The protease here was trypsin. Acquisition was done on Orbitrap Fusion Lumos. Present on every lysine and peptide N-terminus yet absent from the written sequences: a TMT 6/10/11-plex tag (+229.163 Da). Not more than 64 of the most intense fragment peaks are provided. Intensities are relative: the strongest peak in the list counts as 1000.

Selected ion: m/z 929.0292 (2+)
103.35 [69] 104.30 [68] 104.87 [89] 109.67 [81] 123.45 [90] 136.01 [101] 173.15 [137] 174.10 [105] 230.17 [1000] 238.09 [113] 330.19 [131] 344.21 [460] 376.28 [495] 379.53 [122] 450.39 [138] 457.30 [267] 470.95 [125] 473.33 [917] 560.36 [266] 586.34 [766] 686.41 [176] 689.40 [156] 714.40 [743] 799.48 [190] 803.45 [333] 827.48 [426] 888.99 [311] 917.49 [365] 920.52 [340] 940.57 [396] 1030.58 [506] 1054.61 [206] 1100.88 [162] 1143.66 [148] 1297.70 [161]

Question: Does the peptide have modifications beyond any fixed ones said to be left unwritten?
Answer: Nope.

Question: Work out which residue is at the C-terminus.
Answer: That is lysine (K).

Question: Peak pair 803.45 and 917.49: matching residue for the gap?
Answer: Peak-to-peak difference 114.04; matches asparagine (N), residue mass 114.04.

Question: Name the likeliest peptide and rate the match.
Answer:
1. NLEQILNGGESPK	almost certain, 99%

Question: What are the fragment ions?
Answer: {"y1": 376.28, "y2": 473.33, "y3": 560.36, "y4": 689.40, "y6": 803.45, "y7": 917.49, "y8": 1030.58, "y9": 1143.66, "b1": 344.21, "b2": 457.30, "b3": 586.34, "b4": 714.40, "b5": 827.48, "b6": 940.57, "b7": 1054.61, "b10": 1297.70, "a4": 686.41, "a5": 799.48, "prec-NH3++": 920.52, "tag ion": 230.17}

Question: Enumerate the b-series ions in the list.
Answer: b1, b2, b3, b4, b5, b6, b7 and b10.